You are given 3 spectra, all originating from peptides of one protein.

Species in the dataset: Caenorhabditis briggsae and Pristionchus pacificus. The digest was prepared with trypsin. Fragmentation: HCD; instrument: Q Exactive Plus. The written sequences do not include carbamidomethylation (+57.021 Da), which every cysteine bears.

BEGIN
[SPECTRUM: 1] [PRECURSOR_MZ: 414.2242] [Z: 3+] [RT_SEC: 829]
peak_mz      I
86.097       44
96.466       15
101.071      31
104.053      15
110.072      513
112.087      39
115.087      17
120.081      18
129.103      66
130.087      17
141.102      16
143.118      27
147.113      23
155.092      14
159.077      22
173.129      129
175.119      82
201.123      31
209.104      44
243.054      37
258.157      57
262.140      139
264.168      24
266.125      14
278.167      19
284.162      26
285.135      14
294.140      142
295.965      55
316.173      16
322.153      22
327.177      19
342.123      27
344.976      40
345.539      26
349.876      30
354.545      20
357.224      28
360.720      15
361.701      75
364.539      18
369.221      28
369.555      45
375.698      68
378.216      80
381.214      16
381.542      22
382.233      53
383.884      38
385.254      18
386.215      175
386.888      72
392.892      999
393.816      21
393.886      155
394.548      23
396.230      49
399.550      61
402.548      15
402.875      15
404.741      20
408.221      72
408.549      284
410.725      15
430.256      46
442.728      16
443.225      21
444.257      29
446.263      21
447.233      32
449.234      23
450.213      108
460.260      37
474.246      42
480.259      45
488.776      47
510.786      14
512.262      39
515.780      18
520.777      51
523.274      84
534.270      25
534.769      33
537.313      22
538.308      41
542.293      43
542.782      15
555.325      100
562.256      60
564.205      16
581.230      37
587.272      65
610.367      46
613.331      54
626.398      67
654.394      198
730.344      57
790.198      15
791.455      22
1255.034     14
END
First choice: TVRPTVHQM[Oxidation]R
Estimated probability: 99%
Matched peaks: imm Q at 101.071, imm M at 104.053, imm H at 110.072, imm R-NH3 at 112.087, a2 at 173.129, y1 at 175.119, b2 at 201.123, y2-CH4SO at 258.157, y4-CH4SO²⁺ at 262.140, b5²⁺ at 278.167, y4²⁺ at 294.140, y2 at 322.153, b3 at 357.224, y3-CH4SO at 386.215, parent-CH4SO³⁺ at 392.892, b7²⁺ at 396.230, parent-H2O³⁺ at 408.221, parent-NH3³⁺ at 408.549, y7-CH4SO²⁺ at 410.725, y7²⁺ at 442.728, y3 at 450.213, b8²⁺ at 460.260, y8-CH4SO²⁺ at 488.776, y8-NH3²⁺ at 512.262, y8²⁺ at 520.777, y4-CH4SO at 523.274, b5-H2O at 537.313, b5 at 555.325, y4 at 587.272, a6 at 626.398, b6 at 654.394, b7 at 791.455

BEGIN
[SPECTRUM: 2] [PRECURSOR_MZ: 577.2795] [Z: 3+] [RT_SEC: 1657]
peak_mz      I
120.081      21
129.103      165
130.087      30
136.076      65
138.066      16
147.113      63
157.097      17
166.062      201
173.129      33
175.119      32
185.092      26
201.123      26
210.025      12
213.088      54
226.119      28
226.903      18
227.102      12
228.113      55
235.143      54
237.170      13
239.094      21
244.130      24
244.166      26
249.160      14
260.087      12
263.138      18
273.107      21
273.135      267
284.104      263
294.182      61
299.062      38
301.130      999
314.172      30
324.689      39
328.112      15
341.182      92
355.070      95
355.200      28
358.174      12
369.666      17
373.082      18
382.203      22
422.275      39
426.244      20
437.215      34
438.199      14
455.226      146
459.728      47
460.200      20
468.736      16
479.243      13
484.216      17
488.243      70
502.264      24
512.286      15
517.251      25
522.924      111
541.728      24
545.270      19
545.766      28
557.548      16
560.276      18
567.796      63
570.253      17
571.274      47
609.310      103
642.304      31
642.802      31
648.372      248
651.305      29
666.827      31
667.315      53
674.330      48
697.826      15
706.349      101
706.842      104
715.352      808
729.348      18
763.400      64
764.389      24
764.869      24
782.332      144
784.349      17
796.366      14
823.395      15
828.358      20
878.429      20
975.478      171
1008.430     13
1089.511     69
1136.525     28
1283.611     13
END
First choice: YHPDKNPDDPEKFK
Estimated probability: 99%
Matched peaks: imm F at 120.081, y1-H2O at 129.103, y1-NH3 at 130.087, imm Y at 136.076, y1 at 147.113, PD-CO internal at 185.092, PD internal at 213.088, PE internal at 227.102, DK internal at 244.130, a2 at 273.135, y2 at 294.182, b2 at 301.130, y5²⁺ at 324.689, PDD internal at 328.112, PDK internal at 341.182, PEK internal at 355.200, DKN internal at 358.174, b6-NH3²⁺ at 369.666, y6²⁺ at 382.203, y3 at 422.275, PDKN internal at 455.226, y8-H2O²⁺ at 479.243, b8²⁺ at 484.216, y8²⁺ at 488.243, PEKF internal at 502.264, y13³⁺ at 522.924, b9²⁺ at 541.728, y9²⁺ at 545.270, parent-H2O³⁺ at 571.274, y10²⁺ at 609.310, y5 at 648.372, y11²⁺ at 666.827, y12-H2O²⁺ at 706.349, y12-NH3²⁺ at 706.842, y12²⁺ at 715.352, y6 at 763.400, y7 at 878.429, y8 at 975.478, y9 at 1089.511

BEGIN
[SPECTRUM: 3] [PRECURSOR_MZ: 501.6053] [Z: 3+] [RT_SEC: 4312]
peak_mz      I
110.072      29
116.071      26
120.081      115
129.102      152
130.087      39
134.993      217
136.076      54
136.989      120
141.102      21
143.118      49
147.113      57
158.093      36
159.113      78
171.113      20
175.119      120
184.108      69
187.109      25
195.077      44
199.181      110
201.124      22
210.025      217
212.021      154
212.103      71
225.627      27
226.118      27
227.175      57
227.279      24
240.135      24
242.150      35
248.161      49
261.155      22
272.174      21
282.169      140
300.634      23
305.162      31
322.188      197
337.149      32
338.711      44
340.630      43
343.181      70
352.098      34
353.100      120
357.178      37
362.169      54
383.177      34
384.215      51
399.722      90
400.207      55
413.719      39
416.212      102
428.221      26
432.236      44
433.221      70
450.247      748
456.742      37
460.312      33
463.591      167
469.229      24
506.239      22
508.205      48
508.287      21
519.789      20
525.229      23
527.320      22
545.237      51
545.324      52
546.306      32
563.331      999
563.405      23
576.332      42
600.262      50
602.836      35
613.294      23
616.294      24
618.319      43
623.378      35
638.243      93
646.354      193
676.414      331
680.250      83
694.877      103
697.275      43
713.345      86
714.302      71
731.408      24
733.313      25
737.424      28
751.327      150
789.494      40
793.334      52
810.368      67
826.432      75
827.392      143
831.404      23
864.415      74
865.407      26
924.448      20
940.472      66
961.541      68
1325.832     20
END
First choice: NPSDKGDILIQFR
Estimated probability: 99%
Matched peaks: imm F at 120.081, y1-NH3 at 158.093, y1 at 175.119, a2 at 184.108, b2-NH3 at 195.077, IL-CO internal at 199.181, b2 at 212.103, y3²⁺ at 225.627, IL internal at 227.175, IQ internal at 242.150, y4²⁺ at 282.169, y2-NH3 at 305.162, y2 at 322.188, y5²⁺ at 338.711, y3-H2O at 432.236, y3-NH3 at 433.221, y3 at 450.247, y12³⁺ at 463.591, b5-NH3 at 525.229, y9²⁺ at 545.324, y4-NH3 at 546.306, y4 at 563.331, PSDKGD internal at 600.262, y10²⁺ at 602.836, y11²⁺ at 646.354, y5 at 676.414, y12²⁺ at 694.877, b7-NH3 at 697.275, b7 at 714.302, y6 at 789.494, b8-NH3 at 810.368, b8 at 827.392, b9 at 940.472, y8 at 961.541

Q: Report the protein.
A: Serine/threonine-protein phosphatase (WBGene00112650, A0A2A6BKD4, Pristionchus pacificus).